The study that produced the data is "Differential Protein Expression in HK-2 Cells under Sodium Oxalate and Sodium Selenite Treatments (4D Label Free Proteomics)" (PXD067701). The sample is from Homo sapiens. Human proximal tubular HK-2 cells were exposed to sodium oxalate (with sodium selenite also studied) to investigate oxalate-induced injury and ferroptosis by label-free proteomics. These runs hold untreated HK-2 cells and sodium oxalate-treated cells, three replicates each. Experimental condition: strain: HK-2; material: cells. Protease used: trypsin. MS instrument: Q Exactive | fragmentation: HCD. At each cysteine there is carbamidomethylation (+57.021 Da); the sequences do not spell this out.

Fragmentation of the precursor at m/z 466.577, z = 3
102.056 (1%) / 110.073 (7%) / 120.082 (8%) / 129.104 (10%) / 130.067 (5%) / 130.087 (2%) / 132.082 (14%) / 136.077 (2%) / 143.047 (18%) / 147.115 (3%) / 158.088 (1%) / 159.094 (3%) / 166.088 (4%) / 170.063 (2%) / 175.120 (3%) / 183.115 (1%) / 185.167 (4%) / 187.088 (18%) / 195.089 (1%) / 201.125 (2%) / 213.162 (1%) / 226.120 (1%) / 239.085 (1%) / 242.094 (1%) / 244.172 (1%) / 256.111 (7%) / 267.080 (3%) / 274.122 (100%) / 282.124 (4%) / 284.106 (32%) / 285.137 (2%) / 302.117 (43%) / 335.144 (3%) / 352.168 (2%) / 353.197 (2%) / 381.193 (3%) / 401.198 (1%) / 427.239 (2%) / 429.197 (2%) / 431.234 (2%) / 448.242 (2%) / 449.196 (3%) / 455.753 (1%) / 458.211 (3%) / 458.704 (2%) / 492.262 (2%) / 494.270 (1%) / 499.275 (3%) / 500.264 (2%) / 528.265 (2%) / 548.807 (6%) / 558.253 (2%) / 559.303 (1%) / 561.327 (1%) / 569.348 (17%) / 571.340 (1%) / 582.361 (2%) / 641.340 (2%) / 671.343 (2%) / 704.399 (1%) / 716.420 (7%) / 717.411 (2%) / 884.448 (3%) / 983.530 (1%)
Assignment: DWVSGHFPSPIR (prob. 0.99)
Mods: none | Molecular formula: C65H92N18O17 | Share of listed intensity explained: 62% | Backbone bonds with an ion: 7 of 11 | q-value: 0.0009 | Source protein: DNA polymerase delta catalytic subunit (POLD1, P28340) | Residues the ladder does not order: D1-W2, P8-I11
Fragment assignments: y(1) 175.120 | y(5) 569.348 | y(6) 716.420 | y(7)++ 427.239 | y(8)++ 455.753 | y(9)++ 499.275 | y(10)++ 548.807 | b(2) 302.117 | b(2)-H2O 284.106 | a(2) 274.122 | internal-GH 195.089 | internal-SGH 282.124 | internal-HF 285.137 | internal-VSGH 381.193 | immonium H 110.073 | immonium F 120.082 | immonium W 159.094